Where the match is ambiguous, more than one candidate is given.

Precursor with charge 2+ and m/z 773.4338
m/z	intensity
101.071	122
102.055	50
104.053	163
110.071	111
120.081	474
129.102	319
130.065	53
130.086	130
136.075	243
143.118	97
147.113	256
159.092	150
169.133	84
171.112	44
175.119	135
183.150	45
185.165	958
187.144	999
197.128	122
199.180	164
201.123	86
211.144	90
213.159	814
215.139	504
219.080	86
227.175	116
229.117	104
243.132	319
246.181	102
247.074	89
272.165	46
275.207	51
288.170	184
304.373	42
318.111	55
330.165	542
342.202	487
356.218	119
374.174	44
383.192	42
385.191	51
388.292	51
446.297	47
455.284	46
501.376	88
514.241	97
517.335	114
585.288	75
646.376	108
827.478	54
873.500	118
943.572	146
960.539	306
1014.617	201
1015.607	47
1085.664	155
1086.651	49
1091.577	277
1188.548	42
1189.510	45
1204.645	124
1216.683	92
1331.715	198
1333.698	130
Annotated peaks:
| m/z | ion |
|---|---|
| 147.11 | y1 |
| 275.21 | y2 |
| 388.29 | y3 |
| 501.38 | y4 |
| 943.57 | y8 |
| 1014.62 | y9 |
| 1085.66 | y10 |
| 1216.68 | y11 |
| 1331.72 | y12 |
| 215.14 | b2 |
| 330.17 | b3 |
| 129.10 | y1-H2O |
| 130.09 | y1-NH3 |
| 197.13 | b2-H2O |
| 187.14 | a2 |
| 318.11 | internal DMA |
| 342.20 | internal LDI |
| 455.28 | internal LDIL |
| 104.05 | imm. M |
Peptide: TLDMAADVLDILKK
Estimated confidence: 0.99
Modifications: none
Precursor error: +3.0 ppm
Share of listed intensity explained: 41%
Cleavages seen: 9 of 13
Order not fixed by the main ion series: T1-L2, D7-D10

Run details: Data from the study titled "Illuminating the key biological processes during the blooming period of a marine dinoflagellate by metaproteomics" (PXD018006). The specimen is from Prorocentrum donghaiense. Trypsin digestion, Strata-X C18 desalting, high-pH reversed-phase fractionation into 10 fractions, each analysed twice by nano-LC-MS/MS on a Q Exactive HF, data-dependent top-30 acquisition, label-free. The sample: material: cells (field phytoplankton); setting: coastal sea, dinoflagellate bloom area; extract: tryptic peptides, high-pH reversed-phase fraction. Digestion was done with trypsin. Which instrument and fragmentation? Q Exactive HF and HCD.